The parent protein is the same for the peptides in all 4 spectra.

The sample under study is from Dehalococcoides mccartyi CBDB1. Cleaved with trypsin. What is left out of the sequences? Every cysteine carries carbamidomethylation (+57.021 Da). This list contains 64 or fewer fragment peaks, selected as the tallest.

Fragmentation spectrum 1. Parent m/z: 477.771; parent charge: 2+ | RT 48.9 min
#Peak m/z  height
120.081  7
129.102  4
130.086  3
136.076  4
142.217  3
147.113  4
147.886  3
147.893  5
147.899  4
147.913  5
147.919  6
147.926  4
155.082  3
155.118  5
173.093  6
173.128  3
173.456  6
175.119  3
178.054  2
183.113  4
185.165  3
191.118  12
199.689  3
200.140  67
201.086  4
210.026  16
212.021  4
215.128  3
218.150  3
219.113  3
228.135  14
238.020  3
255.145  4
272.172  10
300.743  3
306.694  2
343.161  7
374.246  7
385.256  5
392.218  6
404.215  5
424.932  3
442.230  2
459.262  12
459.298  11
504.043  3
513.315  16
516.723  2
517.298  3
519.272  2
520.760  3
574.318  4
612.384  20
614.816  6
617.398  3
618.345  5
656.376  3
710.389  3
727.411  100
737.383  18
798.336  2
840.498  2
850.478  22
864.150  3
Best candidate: NIDVQIPR [0.99]
Assignments:
mz,ion
727.411,y6
200.140,a2
612.384,y5
513.315,y4
228.135,b2
272.172,y2
343.161,b3
385.256,y3
255.145,y2-NH3
175.119,y1
710.389,y6-NH3
840.498,y7
306.694,y5²⁺
442.230,b4

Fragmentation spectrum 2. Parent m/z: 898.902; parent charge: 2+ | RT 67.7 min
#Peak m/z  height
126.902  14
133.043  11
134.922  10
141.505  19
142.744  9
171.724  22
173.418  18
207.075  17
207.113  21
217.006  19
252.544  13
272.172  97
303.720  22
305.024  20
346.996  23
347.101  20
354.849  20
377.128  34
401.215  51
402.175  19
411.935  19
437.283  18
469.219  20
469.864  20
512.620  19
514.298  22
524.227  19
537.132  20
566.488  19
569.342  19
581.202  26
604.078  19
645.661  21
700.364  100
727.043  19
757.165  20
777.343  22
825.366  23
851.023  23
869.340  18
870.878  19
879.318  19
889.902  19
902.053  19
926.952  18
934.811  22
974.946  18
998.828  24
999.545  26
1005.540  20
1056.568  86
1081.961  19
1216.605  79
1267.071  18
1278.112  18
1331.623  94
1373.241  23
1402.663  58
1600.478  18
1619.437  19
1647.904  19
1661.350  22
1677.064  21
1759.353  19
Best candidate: FSCADCGVSLGEIEPR [0.99]
Assignments:
mz,ion
700.364,y6
272.172,y2
1331.623,y12
1056.568,y10
1216.605,y11
1402.663,y13
401.215,y3
377.128,b3-H2O
999.545,y9
581.202,b5
825.366,y15²⁺
514.298,y4
207.113,a2
347.101,int(CAD)
889.902,precursor-H2O²⁺
879.318,b8-H2O
133.043,imm(C(cam))

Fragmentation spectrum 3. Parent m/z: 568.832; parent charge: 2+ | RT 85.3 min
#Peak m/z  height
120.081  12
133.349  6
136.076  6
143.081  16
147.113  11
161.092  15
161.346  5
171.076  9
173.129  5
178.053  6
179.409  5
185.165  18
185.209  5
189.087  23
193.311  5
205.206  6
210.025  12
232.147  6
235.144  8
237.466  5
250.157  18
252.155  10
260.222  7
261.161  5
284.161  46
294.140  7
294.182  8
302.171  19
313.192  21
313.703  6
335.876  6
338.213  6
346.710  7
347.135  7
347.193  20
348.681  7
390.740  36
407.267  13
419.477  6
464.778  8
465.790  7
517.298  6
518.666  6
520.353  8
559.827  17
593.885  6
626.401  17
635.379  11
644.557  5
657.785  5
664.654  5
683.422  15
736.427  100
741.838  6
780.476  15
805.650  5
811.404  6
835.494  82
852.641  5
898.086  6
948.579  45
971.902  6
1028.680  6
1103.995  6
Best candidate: STLVTDILFK [0.99]
Assignments:
mz,ion
736.427,y6
835.494,y7
284.161,b3-H2O
948.579,y8
189.087,b2
302.171,b3
559.827,precursor-H2O²⁺
161.092,a2
407.267,y3
120.081,imm(F)
635.379,y5
147.113,y1
171.076,b2-H2O
294.182,y2
520.353,y4
465.790,y8-H2O²⁺
261.161,int(LF)

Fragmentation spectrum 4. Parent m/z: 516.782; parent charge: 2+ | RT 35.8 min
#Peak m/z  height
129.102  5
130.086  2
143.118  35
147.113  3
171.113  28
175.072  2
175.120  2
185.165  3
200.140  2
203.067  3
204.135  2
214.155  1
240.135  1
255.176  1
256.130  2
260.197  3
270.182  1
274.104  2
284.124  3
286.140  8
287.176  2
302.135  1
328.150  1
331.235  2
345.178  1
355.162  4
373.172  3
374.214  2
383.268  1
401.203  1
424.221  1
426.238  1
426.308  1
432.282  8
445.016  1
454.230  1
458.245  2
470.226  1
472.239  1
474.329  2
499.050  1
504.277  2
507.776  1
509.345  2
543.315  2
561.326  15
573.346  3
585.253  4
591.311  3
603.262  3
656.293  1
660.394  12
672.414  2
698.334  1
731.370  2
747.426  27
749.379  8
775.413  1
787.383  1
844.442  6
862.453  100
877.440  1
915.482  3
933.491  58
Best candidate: VADSVETALK [0.99]
Assignments:
mz,ion
862.453,y8
933.491,y9
143.118,a2
171.113,b2
747.426,y7
561.326,y5
660.394,y6
432.282,y4
286.140,b3
844.442,y8-H2O
129.102,y1-H2O
355.162,b4-H2O
915.482,y9-H2O
147.113,y1
260.197,y2
284.124,int(DSV-H2O)
373.172,b4
203.067,int(DS)
543.315,y5-H2O
331.235,y3
458.245,y9-H2O²⁺
274.104,int(ADS)
130.086,y1-NH3
374.214,y7²⁺
175.072,int(DS-CO)
302.135,int(DSV)
507.776,precursor-H2O²⁺
401.203,int(VETA)
454.230,b5-H2O
472.239,b5
345.178,a4

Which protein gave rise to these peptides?
UvrABC system protein A (uvrA, A0A916P3U0).

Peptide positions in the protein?
NIDVQIPR (18-25), VADSVETALK (220-229), FSCADCGVSLGEIEPR (251-266), STLVTDILFK (648-657).

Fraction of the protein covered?
Coverage by residue: 44 of 944 (5%).